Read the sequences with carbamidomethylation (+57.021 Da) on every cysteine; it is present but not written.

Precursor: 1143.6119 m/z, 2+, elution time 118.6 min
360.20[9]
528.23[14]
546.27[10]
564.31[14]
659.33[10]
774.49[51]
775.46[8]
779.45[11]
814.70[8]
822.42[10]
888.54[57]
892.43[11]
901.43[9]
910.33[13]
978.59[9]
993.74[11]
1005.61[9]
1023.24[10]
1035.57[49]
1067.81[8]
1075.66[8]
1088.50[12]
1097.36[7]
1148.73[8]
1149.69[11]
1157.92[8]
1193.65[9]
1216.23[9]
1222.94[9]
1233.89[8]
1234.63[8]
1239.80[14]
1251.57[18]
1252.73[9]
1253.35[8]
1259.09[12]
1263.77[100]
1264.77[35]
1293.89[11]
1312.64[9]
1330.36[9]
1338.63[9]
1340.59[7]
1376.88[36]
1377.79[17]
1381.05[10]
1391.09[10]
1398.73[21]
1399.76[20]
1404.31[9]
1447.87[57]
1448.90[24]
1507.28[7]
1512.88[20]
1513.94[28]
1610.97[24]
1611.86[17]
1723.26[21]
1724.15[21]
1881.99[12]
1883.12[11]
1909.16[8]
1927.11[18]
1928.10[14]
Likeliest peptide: QIYTGIYAIDLFNPIGFGQR (good)
PTMs: none
Precursor mass error: +10.8 ppm
Matched intensity: 69%
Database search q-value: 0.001
Observed mass: 2285.209 Da
Residues whose order the peaks leave open: Q1-I2, T4-I6, P14-I15, G16-F17, G18-R20
Interpreted peaks:
360.20[9] y3
528.23[14] none
546.27[10] b5-NH3 or y5-H2O
564.31[14] y5
659.33[10] b6-NH3 or y6-H2O
774.49[51] y7
775.46[8] y7 isotope
779.45[11] none
814.70[8] none
822.42[10] b7-NH3
888.54[57] y8
892.43[11] b8-H2O
901.43[9] none
910.33[13] b8
978.59[9] none
993.74[11] none
1005.61[9] b9-H2O
1023.24[10] y18++
1035.57[49] y9
1067.81[8] none
1075.66[8] none
1088.50[12] none
1097.36[7] none
1148.73[8] y10
1149.69[11] none
1157.92[8] none
1193.65[9] none
1216.23[9] none
1222.94[9] none
1233.89[8] none
1234.63[8] b11-NH3
1239.80[14] none
1251.57[18] b11
1252.73[9] b11 isotope
1253.35[8] none
1259.09[12] none
1263.77[100] y11
1264.77[35] y11 isotope
1293.89[11] none
1312.64[9] none
1330.36[9] none
1338.63[9] none
1340.59[7] none
1376.88[36] y12
1377.79[17] y12 isotope
1381.05[10] none
1391.09[10] none
1398.73[21] b12
1399.76[20] b12 isotope
1404.31[9] none
1447.87[57] y13
1448.90[24] y13 isotope
1507.28[7] none
1512.88[20] b13
1513.94[28] none
1610.97[24] y14
1611.86[17] y14 isotope
1723.26[21] none
1724.15[21] none
1881.99[12] y17
1883.12[11] y17 isotope
1909.16[8] b17-H2O
1927.11[18] b17
1928.10[14] b17 isotope

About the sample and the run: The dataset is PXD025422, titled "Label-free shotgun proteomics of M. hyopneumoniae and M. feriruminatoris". The study's record names Mesomycoplasma hyopneumoniae 232 and Mycoplasma feriruminatoris. Recorded for this sample: strain: 232; material: cells; medium: Hayflick medium without glucose with 0.5% sodium pyruvate; time: 48 h growth. Enzyme used for proteolysis: trypsin. Mass spectrometer: LTQ Orbitrap Velos. Fragmentation method: CID. MS2 resolution: low (0.5 m/z tolerance).